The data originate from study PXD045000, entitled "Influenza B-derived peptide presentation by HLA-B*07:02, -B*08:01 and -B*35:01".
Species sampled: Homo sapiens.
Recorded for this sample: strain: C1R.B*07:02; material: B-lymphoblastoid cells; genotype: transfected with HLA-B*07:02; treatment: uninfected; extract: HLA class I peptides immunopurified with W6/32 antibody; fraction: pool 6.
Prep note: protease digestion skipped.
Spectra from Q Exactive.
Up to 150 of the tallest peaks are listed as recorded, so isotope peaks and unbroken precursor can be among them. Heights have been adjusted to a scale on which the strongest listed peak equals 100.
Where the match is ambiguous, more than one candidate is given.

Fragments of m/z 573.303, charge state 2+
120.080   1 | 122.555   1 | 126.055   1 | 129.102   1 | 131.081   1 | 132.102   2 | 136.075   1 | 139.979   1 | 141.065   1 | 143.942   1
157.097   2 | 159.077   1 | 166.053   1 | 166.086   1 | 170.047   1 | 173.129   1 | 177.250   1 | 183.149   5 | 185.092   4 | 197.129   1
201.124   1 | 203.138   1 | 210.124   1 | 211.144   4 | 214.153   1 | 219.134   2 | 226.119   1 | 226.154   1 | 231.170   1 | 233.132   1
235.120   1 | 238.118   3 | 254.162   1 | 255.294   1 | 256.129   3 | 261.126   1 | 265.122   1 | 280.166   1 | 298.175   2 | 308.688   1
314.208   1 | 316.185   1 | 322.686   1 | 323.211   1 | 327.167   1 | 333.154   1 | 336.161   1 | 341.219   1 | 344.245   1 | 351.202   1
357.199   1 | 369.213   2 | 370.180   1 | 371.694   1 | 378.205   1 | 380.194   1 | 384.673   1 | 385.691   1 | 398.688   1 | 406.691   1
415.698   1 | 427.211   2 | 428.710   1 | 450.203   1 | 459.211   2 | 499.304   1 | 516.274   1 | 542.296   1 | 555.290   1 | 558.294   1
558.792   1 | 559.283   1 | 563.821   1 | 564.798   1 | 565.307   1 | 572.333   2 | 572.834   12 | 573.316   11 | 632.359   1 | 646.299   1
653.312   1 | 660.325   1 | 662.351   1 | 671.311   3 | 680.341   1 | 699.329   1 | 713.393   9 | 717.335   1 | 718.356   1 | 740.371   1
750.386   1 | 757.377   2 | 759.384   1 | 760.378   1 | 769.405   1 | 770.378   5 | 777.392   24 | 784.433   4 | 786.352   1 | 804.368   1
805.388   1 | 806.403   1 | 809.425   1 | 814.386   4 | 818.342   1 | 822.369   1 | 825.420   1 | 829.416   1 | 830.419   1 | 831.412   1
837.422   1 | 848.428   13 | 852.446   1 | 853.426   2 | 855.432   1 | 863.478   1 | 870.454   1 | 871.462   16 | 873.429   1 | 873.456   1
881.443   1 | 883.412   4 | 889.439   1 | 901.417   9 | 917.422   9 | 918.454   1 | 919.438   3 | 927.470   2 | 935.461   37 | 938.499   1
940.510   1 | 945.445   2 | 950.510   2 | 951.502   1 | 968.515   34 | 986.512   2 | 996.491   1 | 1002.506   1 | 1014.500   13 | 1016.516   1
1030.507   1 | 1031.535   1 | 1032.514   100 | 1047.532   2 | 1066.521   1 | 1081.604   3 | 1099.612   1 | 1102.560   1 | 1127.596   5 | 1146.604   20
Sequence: IPSAPRM[Oxidation]TGSL, 99%
Chemical formula: C48H84N14O16S | Explained intensity: 68% | Cleavages seen: 9 of 10 | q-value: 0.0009 | Species: Homo sapiens | Residues whose order the peaks leave open: R6-M7
Labelled peaks:
- 1032.51: y10
- 935.46: y9
- 968.52: y10-CH4SO
- 777.39: y7
- 871.46: y9-CH4SO
- 848.43: y8
- 1014.50: b10
- 713.39: y7-CH4SO
- 183.15: a2
- 211.14: b2
- 784.43: y8-CH4SO
- 185.09: int. PS
- 238.12: int. PSA-H2O
- 256.13: int. PSA
- 950.51: b10-CH4SO
- 427.21: b8-NH3++
- 132.10: y1
- 219.13: y2
- 986.51: a10
- 298.18: b3
- 157.10: int. PS-CO
- 927.47: b9
- 853.43: b8-NH3
- 369.21: b4
- 996.49: b10-H2O
- 759.38: y7-H2O
- 341.22: a4
- 351.20: b4-H2O
- 680.34: y6
- 280.17: b3-H2O
- 254.16: int. PR
- 131.08: int. SA-CO
- 646.30: int. PRM[Oxidation]TGS
- 769.41: b7
- 863.48: b9-CH4SO
- 870.45: b8
- 852.45: b8-H2O
- 159.08: int. SA
- 380.19: y7-H2O++
- 201.12: y2-H2O
- 141.07: int. SA-H2O